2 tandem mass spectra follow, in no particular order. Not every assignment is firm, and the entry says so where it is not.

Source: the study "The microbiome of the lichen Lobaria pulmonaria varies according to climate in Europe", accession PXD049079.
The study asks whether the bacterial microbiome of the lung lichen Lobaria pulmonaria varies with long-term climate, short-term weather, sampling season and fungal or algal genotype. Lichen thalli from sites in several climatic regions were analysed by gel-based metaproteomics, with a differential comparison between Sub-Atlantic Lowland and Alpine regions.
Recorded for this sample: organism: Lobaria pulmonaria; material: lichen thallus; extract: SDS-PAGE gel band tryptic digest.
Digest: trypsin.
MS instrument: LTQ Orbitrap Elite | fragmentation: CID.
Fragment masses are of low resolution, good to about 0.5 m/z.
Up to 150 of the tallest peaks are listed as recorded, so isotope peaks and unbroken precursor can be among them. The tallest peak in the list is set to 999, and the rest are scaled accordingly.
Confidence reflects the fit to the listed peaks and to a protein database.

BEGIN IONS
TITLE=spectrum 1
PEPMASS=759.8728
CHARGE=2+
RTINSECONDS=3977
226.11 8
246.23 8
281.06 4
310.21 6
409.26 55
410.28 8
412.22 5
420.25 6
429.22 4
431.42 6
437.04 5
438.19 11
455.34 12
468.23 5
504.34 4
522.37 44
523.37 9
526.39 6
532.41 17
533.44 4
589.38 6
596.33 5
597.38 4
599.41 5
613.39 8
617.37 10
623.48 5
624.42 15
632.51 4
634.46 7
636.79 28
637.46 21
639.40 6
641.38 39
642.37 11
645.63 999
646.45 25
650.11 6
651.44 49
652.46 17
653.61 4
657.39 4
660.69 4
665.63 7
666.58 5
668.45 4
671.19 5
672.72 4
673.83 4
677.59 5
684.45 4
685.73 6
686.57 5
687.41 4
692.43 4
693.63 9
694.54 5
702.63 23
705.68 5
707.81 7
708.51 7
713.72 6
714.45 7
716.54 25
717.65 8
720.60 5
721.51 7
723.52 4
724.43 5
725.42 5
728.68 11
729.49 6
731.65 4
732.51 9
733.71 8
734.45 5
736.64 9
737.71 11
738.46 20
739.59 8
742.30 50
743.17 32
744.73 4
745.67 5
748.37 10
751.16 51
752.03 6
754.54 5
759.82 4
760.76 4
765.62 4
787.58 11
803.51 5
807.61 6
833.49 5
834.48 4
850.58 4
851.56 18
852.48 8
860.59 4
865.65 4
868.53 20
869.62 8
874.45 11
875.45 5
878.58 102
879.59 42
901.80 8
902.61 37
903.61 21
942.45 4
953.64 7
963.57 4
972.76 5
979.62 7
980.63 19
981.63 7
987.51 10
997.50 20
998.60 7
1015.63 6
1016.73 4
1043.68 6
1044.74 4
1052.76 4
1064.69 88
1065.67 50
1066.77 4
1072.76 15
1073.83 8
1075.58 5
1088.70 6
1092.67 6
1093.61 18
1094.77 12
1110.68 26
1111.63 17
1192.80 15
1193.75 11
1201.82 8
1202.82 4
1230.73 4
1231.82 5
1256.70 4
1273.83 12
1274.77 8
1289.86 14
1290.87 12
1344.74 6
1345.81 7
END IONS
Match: GMEEGIDAALTAAAAK
Match probability: 55%
Alternatives: other (45%)
Fragment assignments:
- 645.63: y7
- 646.45: y7 M+1
- 716.54: y8
- 717.65: y8 M+1
- 751.16: prec-H2O++
- 902.61: y10
- 903.61: y10 M+1
- 997.50: y11-H2O
- 998.60: y11-H2O M+1

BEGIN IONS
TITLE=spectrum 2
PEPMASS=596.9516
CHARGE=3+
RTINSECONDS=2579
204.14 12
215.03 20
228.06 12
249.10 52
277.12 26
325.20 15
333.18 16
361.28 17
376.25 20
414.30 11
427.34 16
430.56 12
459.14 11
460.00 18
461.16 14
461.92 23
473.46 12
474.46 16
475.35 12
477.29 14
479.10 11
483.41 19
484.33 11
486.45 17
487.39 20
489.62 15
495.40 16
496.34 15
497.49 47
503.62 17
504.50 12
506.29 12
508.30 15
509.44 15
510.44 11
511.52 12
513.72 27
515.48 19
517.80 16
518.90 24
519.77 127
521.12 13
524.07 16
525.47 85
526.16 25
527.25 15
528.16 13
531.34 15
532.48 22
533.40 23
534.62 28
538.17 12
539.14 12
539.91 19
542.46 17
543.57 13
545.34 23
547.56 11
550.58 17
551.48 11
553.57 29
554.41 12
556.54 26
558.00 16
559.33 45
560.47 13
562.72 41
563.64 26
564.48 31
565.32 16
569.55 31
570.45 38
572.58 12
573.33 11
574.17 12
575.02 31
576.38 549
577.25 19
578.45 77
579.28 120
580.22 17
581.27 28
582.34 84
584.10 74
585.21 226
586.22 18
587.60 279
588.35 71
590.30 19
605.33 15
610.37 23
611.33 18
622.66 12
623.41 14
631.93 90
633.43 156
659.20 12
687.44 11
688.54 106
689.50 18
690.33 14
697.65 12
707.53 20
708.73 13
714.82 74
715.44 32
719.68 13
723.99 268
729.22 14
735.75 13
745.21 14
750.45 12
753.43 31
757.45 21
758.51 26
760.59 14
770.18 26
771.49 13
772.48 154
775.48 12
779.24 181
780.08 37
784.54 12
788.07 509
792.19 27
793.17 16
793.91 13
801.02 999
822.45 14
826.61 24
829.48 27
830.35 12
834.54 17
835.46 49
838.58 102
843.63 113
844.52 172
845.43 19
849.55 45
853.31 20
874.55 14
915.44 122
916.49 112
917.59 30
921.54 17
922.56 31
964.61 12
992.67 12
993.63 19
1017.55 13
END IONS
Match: TSGN[Deamidated]YVTVIGHNPDEGK
Match probability: 98%
Alternatives: n/a
Chemical formula: C76H117N21O29
Theoretical neutral mass: 1787.8326 Da
Error: +0.2 ppm
Share of listed intensity explained: 25%
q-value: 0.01
Order taken from the database: V6-T7, V8-I9, G10-N12, P13-K17
Fragment assignments:
- 533.40: y10++
- 545.34: y5
- 633.43: y12++
- 714.82: y13++
- 772.48: y14++
- 779.24: y7-NH3
- 780.08: y7-NH3 M+1
- 801.02: y15++
- 844.52: y16++
- 853.31: y8